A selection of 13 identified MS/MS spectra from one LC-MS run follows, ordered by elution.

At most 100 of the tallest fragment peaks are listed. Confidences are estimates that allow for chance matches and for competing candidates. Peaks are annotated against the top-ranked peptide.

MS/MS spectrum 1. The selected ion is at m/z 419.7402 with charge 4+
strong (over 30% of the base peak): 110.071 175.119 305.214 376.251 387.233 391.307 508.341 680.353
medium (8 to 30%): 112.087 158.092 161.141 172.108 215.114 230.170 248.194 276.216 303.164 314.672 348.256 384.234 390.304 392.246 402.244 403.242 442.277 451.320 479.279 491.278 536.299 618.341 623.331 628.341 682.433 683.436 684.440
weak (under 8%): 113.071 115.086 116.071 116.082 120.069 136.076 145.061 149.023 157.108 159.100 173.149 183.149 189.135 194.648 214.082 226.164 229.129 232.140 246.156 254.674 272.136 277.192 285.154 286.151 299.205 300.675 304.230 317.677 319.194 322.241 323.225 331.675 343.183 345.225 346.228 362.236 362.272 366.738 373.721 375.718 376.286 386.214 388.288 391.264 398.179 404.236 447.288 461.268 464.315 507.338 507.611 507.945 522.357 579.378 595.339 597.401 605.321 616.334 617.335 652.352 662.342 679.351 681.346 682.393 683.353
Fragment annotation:
m/z 451.320: y1+
m/z 226.164: y1++
m/z 508.341: y2+
m/z 254.674: y2++
m/z 362.236: b1+
m/z 605.321: b3+
m/z 662.342: b4+
m/z 305.214: intact tag
Peptide: [TMTpro]-GNEGVFIM[Oxidation]GK[TMTpro]
Confidence: 90%
Formula: C62[13C]14H124N14[15N]4O21S; Explained intensity: 14%; Bond coverage: 5 of 9; Protein's organism: Homo sapiens; Observed mass: 1674.932 Da; Order not shown by the fragments: N2-E3, V5-M8

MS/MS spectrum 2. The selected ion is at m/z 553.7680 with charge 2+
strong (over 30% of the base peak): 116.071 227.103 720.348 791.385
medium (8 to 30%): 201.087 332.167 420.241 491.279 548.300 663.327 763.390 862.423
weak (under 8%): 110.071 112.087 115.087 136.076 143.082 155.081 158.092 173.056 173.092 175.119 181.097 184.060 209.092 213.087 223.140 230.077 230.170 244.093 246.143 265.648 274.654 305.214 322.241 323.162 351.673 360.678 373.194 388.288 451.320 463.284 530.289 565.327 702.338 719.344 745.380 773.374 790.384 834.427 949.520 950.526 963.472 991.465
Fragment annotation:
m/z 116.071: y1+
m/z 420.241: b1+
m/z 491.279: b2+
m/z 548.300: b3+
m/z 663.327: b4+
m/z 720.348: b5+
m/z 791.385: b6+
m/z 862.423: b7+
m/z 991.465: b8+
m/z 227.103: y2-H2O+
m/z 530.289: b3-H2O+
m/z 702.338: b5-H2O+
m/z 773.374: b6-H2O+
m/z 463.284: a2+
m/z 763.390: a6+
m/z 834.427: a7+
m/z 963.472: a8+
m/z 115.087: int(AA-CO)
m/z 143.082: int(AA)
m/z 173.056: int(GD)
m/z 173.092: int(AE-CO)
m/z 201.087: int(AE)
m/z 230.077: int(GDG)
m/z 244.093: int(AGD)
m/z 305.214: intact tag
Peptide: [TMTpro]-DAGDGAAEP
Confidence: 99%
Formula: C39[13C]7H72N10[15N]2O19; Explained intensity: 84%; Bond coverage: 8 of 8; Protein's organism: Homo sapiens; Observed mass: 1105.521 Da; Order not shown by the fragments: none

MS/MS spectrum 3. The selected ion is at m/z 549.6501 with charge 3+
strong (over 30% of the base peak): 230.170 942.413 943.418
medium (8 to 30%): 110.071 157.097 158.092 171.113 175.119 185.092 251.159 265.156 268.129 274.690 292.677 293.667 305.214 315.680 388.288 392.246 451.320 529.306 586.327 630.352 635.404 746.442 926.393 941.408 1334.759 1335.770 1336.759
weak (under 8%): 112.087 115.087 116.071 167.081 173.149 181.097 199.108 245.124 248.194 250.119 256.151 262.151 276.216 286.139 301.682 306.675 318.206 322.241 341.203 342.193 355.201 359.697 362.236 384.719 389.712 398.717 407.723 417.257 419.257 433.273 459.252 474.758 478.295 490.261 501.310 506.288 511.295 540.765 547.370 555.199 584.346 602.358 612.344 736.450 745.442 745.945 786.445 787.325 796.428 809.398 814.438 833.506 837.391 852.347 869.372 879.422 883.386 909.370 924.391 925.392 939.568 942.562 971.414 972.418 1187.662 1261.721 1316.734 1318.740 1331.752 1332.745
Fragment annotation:
m/z 451.320: y1+
m/z 274.690: y2++
m/z 635.404: y3+
m/z 318.206: y3++
m/z 736.450: y4+
m/z 833.506: y5+
m/z 417.257: y5++
m/z 392.246: b1+
m/z 529.306: b2+
m/z 265.156: b2++
m/z 630.352: b3+
m/z 315.680: b3++
m/z 814.438: b5+
m/z 407.723: b5++
m/z 511.295: b2-H2O+
m/z 256.151: b2-H2O++
m/z 612.344: b3-H2O+
m/z 306.675: b3-H2O++
m/z 355.201: b4-H2O++
m/z 796.428: b5-H2O+
m/z 398.717: b5-H2O++
m/z 501.310: a2+
m/z 602.358: a3+
m/z 786.445: a5+
m/z 268.129: int(TPS-H2O)
m/z 286.139: int(TPS)
m/z 110.071: immonium H
m/z 305.214: intact tag
Peptide: [TMTpro]-SHTPSPTSPK[TMTpro]
Confidence: 99%
Formula: C60[13C]14H121N15[15N]4O22; Explained intensity: 31%; Bond coverage: 8 of 9; Protein's organism: Homo sapiens; Observed mass: 1645.928 Da; Order not shown by the fragments: P4-S5

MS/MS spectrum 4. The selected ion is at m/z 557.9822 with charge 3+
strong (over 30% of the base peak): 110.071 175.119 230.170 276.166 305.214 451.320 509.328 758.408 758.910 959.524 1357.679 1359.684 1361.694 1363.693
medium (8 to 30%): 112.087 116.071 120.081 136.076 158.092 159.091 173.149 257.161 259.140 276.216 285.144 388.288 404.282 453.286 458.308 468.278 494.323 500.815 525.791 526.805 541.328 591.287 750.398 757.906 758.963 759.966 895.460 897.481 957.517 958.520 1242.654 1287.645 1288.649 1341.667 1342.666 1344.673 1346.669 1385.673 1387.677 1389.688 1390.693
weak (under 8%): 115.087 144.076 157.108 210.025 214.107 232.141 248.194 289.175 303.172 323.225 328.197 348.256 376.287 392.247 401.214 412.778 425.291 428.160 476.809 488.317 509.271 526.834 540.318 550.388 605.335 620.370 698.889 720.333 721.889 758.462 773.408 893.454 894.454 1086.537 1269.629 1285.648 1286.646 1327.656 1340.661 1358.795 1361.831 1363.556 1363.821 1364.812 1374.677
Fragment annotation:
m/z 175.119: y1+
m/z 276.166: y2+
m/z 591.287: y4+
m/z 720.333: y5+
m/z 392.247: b1+
m/z 412.778: b2++
m/z 476.809: b3++
m/z 541.328: b4++
m/z 698.889: b6++
m/z 157.108: y1-H2O+
m/z 158.092: y1-NH3+
m/z 259.140: y2-NH3+
m/z 112.087: immonium R-NH3
m/z 159.091: immonium W
m/z 305.214: intact tag
Peptide: [TMTpro]-SK[TMTpro]QEWETR
Confidence: 99%
Formula: C61[13C]14H120N16[15N]4O22; Explained intensity: 22%; Bond coverage: 6 of 7; Protein's organism: Homo sapiens; Observed mass: 1670.925 Da; Order not shown by the fragments: W5-E6

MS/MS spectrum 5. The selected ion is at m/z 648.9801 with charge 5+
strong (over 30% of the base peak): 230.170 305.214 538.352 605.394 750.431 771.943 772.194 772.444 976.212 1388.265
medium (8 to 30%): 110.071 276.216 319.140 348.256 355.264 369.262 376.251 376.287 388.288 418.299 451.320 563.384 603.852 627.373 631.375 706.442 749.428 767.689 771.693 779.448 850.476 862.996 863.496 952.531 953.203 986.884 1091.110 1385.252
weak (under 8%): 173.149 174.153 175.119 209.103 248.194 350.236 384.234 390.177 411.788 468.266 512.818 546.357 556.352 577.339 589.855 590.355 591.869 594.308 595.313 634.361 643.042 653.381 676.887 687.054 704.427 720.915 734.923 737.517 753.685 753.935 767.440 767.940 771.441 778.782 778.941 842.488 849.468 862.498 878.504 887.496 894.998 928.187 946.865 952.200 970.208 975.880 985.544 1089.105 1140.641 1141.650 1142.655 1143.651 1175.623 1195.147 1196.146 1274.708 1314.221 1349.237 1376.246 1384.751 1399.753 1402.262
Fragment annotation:
m/z 451.320: y1+
m/z 538.352: y2+
m/z 653.381: y3+
m/z 750.431: y4+
m/z 591.869: y5++
m/z 720.915: y7++
m/z 376.251: b1+
m/z 512.818: b4++
m/z 577.339: b5++
m/z 634.361: b6++
m/z 687.054: b10+++
m/z 348.256: a1+
m/z 305.214: intact tag
Peptide: [TMTpro]-AK[TMTpro]SEENTK[TMTpro]EEK[TMTpro]PDSK[TMTpro]
Confidence: 99%
Formula: C110[13C]35H243N25[15N]10O45; Explained intensity: 18%; Bond coverage: 10 of 14; Observed mass: 3239.864 Da; Order not shown by the fragments: K2-E4, T7-K8

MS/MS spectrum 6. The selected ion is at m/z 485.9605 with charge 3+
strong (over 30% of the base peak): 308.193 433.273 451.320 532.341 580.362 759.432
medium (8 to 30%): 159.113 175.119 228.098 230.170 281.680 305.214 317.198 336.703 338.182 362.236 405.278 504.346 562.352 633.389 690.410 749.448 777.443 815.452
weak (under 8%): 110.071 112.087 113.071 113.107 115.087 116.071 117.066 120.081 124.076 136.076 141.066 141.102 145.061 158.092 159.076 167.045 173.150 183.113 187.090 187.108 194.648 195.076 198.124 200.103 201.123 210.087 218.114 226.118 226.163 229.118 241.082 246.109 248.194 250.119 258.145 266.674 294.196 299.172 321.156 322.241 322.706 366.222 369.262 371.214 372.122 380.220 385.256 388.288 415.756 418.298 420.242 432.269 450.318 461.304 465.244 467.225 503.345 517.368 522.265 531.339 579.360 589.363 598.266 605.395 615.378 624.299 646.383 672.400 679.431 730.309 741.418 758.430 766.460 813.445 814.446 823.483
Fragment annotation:
m/z 451.320: y1+
m/z 226.163: y1++
m/z 580.362: y2+
m/z 679.431: y3+
m/z 766.460: y4+
m/z 823.483: y5+
m/z 362.236: b1+
m/z 433.273: b2+
m/z 532.341: b3+
m/z 633.389: b4+
m/z 690.410: b5+
m/z 777.443: b6+
m/z 562.352: y2-H2O+
m/z 281.680: y2-H2O++
m/z 615.378: b4-H2O+
m/z 672.400: b5-H2O+
m/z 759.432: b6-H2O+
m/z 405.278: a2+
m/z 504.346: a3+
m/z 605.395: a4+
m/z 749.448: a6+
m/z 117.066: int(GS-CO)
m/z 141.066: int(TG-H2O)
m/z 145.061: int(GS)
m/z 159.076: int(TG)
m/z 159.113: int(SV-CO)
m/z 183.113: int(VT-H2O)
m/z 187.108: int(SV)
m/z 201.123: int(VT)
m/z 228.098: int(TGS-H2O)
m/z 229.118: int(VE)
m/z 246.109: int(TGS)
m/z 258.145: int(VTG)
m/z 305.214: intact tag
Peptide: [TMTpro]-GAVTGSVEK[TMTpro]
Confidence: 99%
Formula: C51[13C]14H112N12[15N]4O20; Explained intensity: 70%; Bond coverage: 8 of 8; Protein's organism: Homo sapiens; Observed mass: 1454.860 Da; Order not shown by the fragments: none

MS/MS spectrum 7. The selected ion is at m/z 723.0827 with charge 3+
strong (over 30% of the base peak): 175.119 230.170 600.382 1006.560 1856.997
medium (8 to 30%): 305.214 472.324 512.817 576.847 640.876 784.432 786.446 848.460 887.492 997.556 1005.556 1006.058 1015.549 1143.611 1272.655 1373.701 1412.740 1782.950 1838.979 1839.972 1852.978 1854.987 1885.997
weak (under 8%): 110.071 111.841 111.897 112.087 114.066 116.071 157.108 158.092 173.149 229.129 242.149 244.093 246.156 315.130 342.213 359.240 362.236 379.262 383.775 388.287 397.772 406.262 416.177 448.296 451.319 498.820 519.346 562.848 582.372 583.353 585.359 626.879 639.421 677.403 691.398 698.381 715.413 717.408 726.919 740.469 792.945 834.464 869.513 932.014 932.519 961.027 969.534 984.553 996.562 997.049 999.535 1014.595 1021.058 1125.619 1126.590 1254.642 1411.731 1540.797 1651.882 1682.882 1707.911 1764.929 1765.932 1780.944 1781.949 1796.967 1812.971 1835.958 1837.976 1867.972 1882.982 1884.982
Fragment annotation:
m/z 175.119: y1+
m/z 246.156: y2+
m/z 359.240: y3+
m/z 472.324: y4+
m/z 600.382: y5+
m/z 715.413: y6+
m/z 786.446: y7+
m/z 887.492: y8+
m/z 1015.549: y9+
m/z 1143.611: y10+
m/z 1272.655: y11+
m/z 1373.701: y12+
m/z 362.236: b1+
m/z 397.772: b2++
m/z 448.296: b3++
m/z 512.817: b4++
m/z 576.847: b5++
m/z 640.876: b6++
m/z 691.398: b7++
m/z 726.919: b8++
m/z 784.432: b9++
m/z 848.460: b10++
m/z 157.108: y1-H2O+
m/z 158.092: y1-NH3+
m/z 229.129: y2-NH3+
m/z 342.213: y3-NH3+
m/z 583.353: y5-NH3+
m/z 698.381: y6-NH3+
m/z 1126.590: y10-NH3+
m/z 1254.642: y11-H2O+
m/z 717.408: p-NH3+++
m/z 242.149: int(QL)
m/z 244.093: int(DQ)
m/z 315.130: int(ADQ)
m/z 416.177: int(QTAD)
m/z 112.087: immonium R-NH3
m/z 305.214: intact tag
Peptide: [TMTpro]-GK[TMTpro]TEQQTADQLLAR
Confidence: 99%
Formula: C80[13C]14H161N23[15N]4O30; Explained intensity: 45%; Bond coverage: 13 of 13; Protein's organism: Homo sapiens; Observed mass: 2166.226 Da; Order not shown by the fragments: none

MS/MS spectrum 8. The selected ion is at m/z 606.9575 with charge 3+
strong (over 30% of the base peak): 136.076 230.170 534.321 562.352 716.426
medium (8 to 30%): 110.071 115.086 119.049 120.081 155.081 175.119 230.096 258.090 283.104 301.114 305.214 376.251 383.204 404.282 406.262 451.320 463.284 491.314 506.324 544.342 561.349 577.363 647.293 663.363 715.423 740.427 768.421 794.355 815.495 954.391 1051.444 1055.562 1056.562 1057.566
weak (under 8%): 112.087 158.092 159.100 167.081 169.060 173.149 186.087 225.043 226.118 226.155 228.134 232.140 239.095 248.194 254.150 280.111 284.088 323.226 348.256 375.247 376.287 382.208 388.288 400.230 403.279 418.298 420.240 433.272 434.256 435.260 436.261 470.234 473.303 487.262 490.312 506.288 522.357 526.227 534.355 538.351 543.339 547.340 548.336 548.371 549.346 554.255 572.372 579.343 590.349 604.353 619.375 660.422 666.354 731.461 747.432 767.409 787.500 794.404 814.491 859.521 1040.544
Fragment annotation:
m/z 175.119: y1+
m/z 400.230: y3+
m/z 487.262: y4+
m/z 647.293: y5+
m/z 794.355: y6+
m/z 954.391: y7+
m/z 1051.444: y8+
m/z 526.227: y8++
m/z 406.262: b1+
m/z 463.284: b2+
m/z 534.321: b3+
m/z 768.421: b5+
m/z 158.092: y1-NH3+
m/z 383.204: y3-NH3+
m/z 470.234: y4-NH3+
m/z 506.324: a3+
m/z 740.427: a5+
m/z 112.087: immonium R-NH3
m/z 120.081: immonium F
m/z 136.076: immonium Y
m/z 305.214: intact tag
Peptide: [TMTpro]-TGAAYPC[Carbamidomethyl]FC[Carbamidomethyl]SPQR
Confidence: 99%
Formula: C72[13C]7H120N20[15N]2O23S2; Explained intensity: 37%; Bond coverage: 10 of 12; Protein's organism: Homo sapiens; Observed mass: 1817.851 Da; Order not shown by the fragments: A4-Y5, P11-Q12

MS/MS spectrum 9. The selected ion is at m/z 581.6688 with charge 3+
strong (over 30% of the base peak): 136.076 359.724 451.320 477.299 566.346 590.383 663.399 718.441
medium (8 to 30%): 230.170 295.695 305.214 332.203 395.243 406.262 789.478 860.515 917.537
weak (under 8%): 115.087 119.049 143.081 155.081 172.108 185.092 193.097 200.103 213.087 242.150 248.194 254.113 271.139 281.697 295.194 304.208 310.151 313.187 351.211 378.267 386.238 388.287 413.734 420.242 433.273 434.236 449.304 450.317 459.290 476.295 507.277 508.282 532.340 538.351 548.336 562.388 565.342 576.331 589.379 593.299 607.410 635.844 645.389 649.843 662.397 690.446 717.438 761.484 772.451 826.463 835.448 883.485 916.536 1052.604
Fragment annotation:
m/z 451.320: y1+
m/z 566.346: y2+
m/z 663.399: y3+
m/z 332.203: y3++
m/z 826.463: y4+
m/z 413.734: y4++
m/z 883.485: y5+
m/z 406.262: b1+
m/z 477.299: b2+
m/z 590.383: b3+
m/z 718.441: b4+
m/z 789.478: b5+
m/z 860.515: b6+
m/z 917.537: b7+
m/z 548.336: y2-H2O+
m/z 645.389: y3-H2O+
m/z 459.290: b2-H2O+
m/z 772.451: b5-NH3+
m/z 378.267: a1+
m/z 449.304: a2+
m/z 562.388: a3+
m/z 690.446: a4+
m/z 761.484: a5+
m/z 115.087: int(AA-CO)
m/z 143.081: int(AA)
m/z 172.108: int(QA-CO)
m/z 185.092: int(PD-CO)
m/z 200.103: int(QA)
m/z 213.087: int(PD)
m/z 242.150: int(IQ)
m/z 271.139: int(QAA)
m/z 313.187: int(AIQ)
m/z 136.076: immonium Y
m/z 305.214: intact tag
Peptide: [TMTpro]-TAIQAAGYPDK[TMTpro]
Confidence: 99%
Formula: C66[13C]14H129N15[15N]4O23; Explained intensity: 78%; Bond coverage: 10 of 10; Protein's organism: Homo sapiens; Observed mass: 1741.985 Da; Order not shown by the fragments: none

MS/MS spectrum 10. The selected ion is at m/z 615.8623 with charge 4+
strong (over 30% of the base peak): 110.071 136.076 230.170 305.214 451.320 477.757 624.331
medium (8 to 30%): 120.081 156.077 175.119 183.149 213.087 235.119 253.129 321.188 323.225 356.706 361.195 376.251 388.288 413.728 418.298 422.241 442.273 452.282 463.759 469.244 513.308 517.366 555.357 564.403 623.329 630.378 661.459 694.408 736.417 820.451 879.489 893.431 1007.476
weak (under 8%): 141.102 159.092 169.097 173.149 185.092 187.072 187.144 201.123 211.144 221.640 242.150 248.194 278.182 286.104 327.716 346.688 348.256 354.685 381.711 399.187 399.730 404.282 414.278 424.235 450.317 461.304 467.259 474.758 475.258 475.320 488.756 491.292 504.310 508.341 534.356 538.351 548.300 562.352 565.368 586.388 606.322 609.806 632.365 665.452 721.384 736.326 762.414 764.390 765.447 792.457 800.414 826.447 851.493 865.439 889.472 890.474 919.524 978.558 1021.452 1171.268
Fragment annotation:
m/z 451.320: y1+
m/z 564.403: y2+
m/z 661.459: y3+
m/z 442.273: b1+
m/z 221.640: b1++
m/z 555.357: b2+
m/z 278.182: b2++
m/z 424.235: b4++
m/z 488.756: b5++
m/z 414.278: a1+
m/z 110.071: immonium H
m/z 136.076: immonium Y
m/z 305.214: intact tag
Peptide: [TMTpro]-HLYEEYVEK[TMTpro]PLK[TMTpro]
Confidence: 98%
Formula: C97[13C]21H185N19[15N]6O30; Explained intensity: 29%; Bond coverage: 7 of 11; Protein's organism: Homo sapiens; Observed mass: 2459.420 Da; Order not shown by the fragments: Y3-E4, Y6-K9

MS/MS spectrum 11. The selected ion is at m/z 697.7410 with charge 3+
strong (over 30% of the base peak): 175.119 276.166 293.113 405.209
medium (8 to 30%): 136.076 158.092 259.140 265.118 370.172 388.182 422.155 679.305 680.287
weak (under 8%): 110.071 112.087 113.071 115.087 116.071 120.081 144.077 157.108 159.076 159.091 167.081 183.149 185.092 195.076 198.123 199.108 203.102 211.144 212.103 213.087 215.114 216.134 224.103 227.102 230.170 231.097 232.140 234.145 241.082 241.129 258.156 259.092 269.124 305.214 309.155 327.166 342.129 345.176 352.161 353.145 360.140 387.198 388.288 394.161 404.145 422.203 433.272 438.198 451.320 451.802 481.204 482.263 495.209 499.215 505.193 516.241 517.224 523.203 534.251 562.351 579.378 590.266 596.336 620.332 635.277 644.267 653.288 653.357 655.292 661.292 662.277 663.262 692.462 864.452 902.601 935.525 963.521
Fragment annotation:
m/z 451.320: y1+
m/z 579.378: y2+
m/z 692.462: y3+
m/z 902.601: y5+
m/z 451.802: y5++
m/z 433.272: b1+
m/z 596.336: b2+
m/z 653.357: b3+
m/z 864.452: b5+
m/z 963.521: b6+
m/z 562.351: y2-NH3+
m/z 935.525: a6+
m/z 136.076: immonium Y
m/z 305.214: intact tag
Peptide: [TMTpro]-QYGPNVPEPILQK[TMTpro]
Confidence: 90%
Formula: C84[13C]14H157N19[15N]4O26; Explained intensity: 11%; Bond coverage: 9 of 12; Protein's organism: Homo sapiens; Observed mass: 2090.201 Da; Order not shown by the fragments: P4-N5, P7-E8, P9-I10

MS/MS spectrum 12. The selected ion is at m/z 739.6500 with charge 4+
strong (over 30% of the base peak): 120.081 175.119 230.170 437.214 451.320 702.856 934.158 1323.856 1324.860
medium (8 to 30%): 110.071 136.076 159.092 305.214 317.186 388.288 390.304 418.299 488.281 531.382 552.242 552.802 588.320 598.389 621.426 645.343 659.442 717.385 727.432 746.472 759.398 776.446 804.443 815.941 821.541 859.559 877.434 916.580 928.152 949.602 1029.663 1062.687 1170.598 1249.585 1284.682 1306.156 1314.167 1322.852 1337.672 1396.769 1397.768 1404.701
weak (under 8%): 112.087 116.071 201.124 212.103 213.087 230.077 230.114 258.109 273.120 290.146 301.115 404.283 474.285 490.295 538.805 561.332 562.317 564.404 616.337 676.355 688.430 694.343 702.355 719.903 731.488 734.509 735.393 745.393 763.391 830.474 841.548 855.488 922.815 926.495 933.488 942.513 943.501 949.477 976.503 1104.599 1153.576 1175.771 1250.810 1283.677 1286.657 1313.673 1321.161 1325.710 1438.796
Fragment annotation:
m/z 175.119: y1+
m/z 290.146: y2+
m/z 437.214: y3+
m/z 552.242: y4+
m/z 1325.710: y8+
m/z 1438.796: y9+
m/z 719.903: y9++
m/z 776.446: y10++
m/z 926.495: y13++
m/z 317.186: b3++
m/z 488.281: b6++
m/z 1104.599: b7+
m/z 552.802: b7++
m/z 588.320: b8++
m/z 645.343: b9++
m/z 1404.701: b10+
m/z 702.856: b10++
m/z 759.398: b11++
m/z 815.941: b12++
m/z 273.120: y2-NH3+
m/z 616.337: b3-NH3+
m/z 717.385: b4-NH3+
m/z 830.474: b5-NH3+
m/z 694.343: b10-NH3++
m/z 735.393: p-NH3++++
m/z 301.115: int(AND)
m/z 112.087: immonium R-NH3
m/z 120.081: immonium F
m/z 305.214: intact tag
Peptide: [TMTpro]-GRDTLQEANDILNNLK[TMTpro]DFDR
Confidence: 99%
Formula: C114[13C]14H209N33[15N]4O42; Explained intensity: 39%; Bond coverage: 12 of 19; Protein's organism: Homo sapiens; Observed mass: 2954.571 Da; Order not shown by the fragments: G1-D3, T4-Q6, N13-K16
Likely co-fragmented peptide: [TMTpro]-LLQSLGLK[TMTpro] [z=2] - y1+ 451.320, b2+ 531.382, y2+ 564.404, y3+ 621.426, b3+ 659.442, y4+ 734.509, b4+ 746.472, y5+ 821.541, b5+ 859.559, b6+ 916.580, y6+ 949.602, b7+ 1029.663, y7+ 1062.687

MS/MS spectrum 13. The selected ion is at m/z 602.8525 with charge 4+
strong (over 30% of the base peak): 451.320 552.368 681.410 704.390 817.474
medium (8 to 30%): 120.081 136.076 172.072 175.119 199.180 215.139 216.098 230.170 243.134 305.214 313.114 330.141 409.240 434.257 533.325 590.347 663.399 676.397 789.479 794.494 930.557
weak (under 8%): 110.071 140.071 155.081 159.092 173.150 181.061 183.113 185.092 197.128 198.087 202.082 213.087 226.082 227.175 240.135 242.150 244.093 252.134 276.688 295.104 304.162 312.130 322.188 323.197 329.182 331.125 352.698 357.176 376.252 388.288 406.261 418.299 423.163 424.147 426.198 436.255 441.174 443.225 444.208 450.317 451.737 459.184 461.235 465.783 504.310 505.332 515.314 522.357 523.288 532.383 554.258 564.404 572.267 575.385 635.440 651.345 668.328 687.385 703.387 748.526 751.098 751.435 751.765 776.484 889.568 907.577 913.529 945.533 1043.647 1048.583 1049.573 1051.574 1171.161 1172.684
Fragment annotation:
m/z 451.320: y1+
m/z 552.368: y2+
m/z 276.688: y2++
m/z 681.410: y3+
m/z 794.494: y4+
m/z 907.577: y5+
m/z 434.257: b1+
m/z 533.325: b2+
m/z 590.347: b3+
m/z 704.390: b4+
m/z 817.474: b5+
m/z 930.557: b6+
m/z 1043.647: b7+
m/z 1172.684: b8+
m/z 663.399: y3-H2O+
m/z 776.484: y4-H2O+
m/z 889.568: y5-H2O+
m/z 515.314: b2-H2O+
m/z 913.529: b6-NH3+
m/z 406.261: a1+
m/z 505.332: a2+
m/z 676.397: a4+
m/z 789.479: a5+
m/z 172.072: int(GN)
m/z 198.087: int(SQ-H2O)
m/z 199.180: int(LL-CO)
m/z 202.082: int(NS)
m/z 215.139: int(LE-CO)
m/z 216.098: int(SQ)
m/z 226.082: int(EN-H2O)
m/z 227.175: int(LL)
m/z 242.150: int(QL)
m/z 243.134: int(LE)
m/z 244.093: int(EN)
m/z 312.130: int(NSQ-H2O)
m/z 313.114: int(ENS-H2O)
m/z 329.182: int(SQL)
m/z 330.141: int(NSQ)
m/z 331.125: int(ENS)
m/z 357.176: int(LEN)
m/z 443.225: int(NSQL)
m/z 444.208: int(LENS)
m/z 459.184: int(ENSQ)
m/z 305.214: intact tag
Peptide: [TMTpro]-EVGNLLLENSQLLETK[TMTpro]
Confidence: 99%
Formula: C94[13C]14H184N22[15N]4O34; Explained intensity: 68%; Bond coverage: 13 of 15; Protein's organism: Homo sapiens; Observed mass: 2407.381 Da; Order not shown by the fragments: N9-Q11

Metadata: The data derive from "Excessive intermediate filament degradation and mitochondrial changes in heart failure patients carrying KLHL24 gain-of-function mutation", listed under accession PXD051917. Organism: Homo sapiens. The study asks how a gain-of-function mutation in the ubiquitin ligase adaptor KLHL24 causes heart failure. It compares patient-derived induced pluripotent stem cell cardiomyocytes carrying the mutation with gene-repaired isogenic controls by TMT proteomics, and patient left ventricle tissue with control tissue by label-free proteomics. Proteolytic enzyme: trypsin. Fragmentation: HCD; instrument: Orbitrap Exploris 480.